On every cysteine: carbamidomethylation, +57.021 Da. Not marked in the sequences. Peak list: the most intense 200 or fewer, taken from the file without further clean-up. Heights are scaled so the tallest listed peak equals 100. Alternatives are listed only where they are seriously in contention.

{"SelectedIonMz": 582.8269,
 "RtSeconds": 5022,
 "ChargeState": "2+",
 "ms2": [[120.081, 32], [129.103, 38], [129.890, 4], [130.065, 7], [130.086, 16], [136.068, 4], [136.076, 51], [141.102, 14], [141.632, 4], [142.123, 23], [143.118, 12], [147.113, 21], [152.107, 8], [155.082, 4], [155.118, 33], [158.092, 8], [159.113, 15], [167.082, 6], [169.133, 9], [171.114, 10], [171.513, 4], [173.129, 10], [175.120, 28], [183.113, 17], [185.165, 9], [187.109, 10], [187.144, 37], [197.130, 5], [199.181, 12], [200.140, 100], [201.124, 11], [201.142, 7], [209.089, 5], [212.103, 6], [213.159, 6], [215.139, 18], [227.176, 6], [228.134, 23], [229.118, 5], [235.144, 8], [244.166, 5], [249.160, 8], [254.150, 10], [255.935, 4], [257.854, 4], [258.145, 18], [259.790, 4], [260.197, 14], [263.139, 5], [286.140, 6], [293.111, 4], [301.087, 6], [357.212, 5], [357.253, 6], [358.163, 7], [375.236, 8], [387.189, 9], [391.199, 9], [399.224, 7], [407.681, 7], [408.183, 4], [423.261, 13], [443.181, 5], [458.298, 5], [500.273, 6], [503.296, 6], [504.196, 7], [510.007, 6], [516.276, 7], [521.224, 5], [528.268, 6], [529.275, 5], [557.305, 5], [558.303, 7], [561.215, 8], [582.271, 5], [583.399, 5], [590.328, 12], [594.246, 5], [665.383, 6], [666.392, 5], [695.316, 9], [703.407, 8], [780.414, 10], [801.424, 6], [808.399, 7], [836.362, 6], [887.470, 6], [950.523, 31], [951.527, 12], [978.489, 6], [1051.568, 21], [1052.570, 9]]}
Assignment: ITGLDIEYIK, secure, 99%
Mods: none; Share of listed intensity explained: 34%; Backbone bonds with an ion: 7 of 9; Precursor neutral mass: 1163.639 Da; Order not fixed by the main ion series: G3-L4, I6-E7
Peak labels:
* 129.103 = y1-H2O
* 130.086 = y1-NH3
* 136.076 = imm(Y)
* 147.113 = y1
* 187.144 = a2
* 197.130 = b2-H2O
* 215.139 = b2
* 244.166 = a3
* 254.150 = b3-H2O
* 260.197 = y2
* 286.140 = internal GLD
* 358.163 = internal DIE
* 387.189 = internal TGLD
* 399.224 = internal GLDI
* 423.261 = y3
* 500.273 = b5
* 521.224 = internal DIEY
* 665.383 = y5
* 666.392 = y5 iso1
* 780.414 = y6
* 950.523 = y8
* 951.527 = y8 iso1
* 1051.568 = y9
* 1052.570 = y9 iso1

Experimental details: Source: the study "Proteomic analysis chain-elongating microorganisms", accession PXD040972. Digestion of the proteins employed trypsin. The mass spectrometer used was Q Exactive, with HCD as the fragmentation method.